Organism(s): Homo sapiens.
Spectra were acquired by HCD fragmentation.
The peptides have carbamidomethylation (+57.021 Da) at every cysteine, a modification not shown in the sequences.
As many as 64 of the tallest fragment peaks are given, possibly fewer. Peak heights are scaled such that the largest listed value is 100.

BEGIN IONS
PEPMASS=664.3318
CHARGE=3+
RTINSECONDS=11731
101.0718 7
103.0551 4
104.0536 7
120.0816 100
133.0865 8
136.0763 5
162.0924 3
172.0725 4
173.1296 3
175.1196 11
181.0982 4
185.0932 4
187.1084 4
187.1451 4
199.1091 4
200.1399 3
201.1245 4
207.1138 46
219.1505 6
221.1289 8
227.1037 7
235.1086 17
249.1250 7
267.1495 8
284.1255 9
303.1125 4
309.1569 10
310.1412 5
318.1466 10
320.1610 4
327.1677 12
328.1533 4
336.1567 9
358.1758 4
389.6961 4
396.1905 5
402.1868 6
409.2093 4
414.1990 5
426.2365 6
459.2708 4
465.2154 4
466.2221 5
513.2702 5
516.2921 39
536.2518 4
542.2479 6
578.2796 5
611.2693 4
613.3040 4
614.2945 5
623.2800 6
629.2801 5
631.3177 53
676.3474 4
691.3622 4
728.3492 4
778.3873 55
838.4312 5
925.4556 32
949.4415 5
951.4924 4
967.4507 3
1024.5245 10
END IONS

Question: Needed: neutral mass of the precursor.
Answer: It is 1989.974 Da, since (m/z − 1.00728) × 3 gives that value.

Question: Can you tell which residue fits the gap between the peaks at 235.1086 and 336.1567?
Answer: Spacing 101.0481 -> threonine (T), residue mass 101.0477.

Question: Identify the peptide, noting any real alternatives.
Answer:
* SFTFASPTQVFFN[Deamidated]GANVR - very strong

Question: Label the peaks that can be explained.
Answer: 101.0718 Q immonium, 120.0816 F immonium, 175.1196 y1, 181.0982 int(PT-H2O), 185.0932 int(SP), 199.1091 int(PT), 207.1138 a2, 221.1289 int(FT-CO), 235.1086 b2, 249.1250 int(FT), 309.1569 int(PTQ-H2O), 318.1466 b3-H2O, 320.1610 int(TFA), 327.1677 int(PTQ), 336.1567 b3, 389.6961 y7++, 396.1905 int(FTF), 414.1990 int(SPTQ), 426.2365 int(PTQV), 459.2708 y4, 465.2154 b4-H2O, 516.2921 y5, 536.2518 b5-H2O, 614.2945 y6-NH3, 623.2800 b6-H2O, 631.3177 y6, 778.3873 y7, 925.4556 y8, 949.4415 b9-H2O, 967.4507 b9, 1024.5245 y9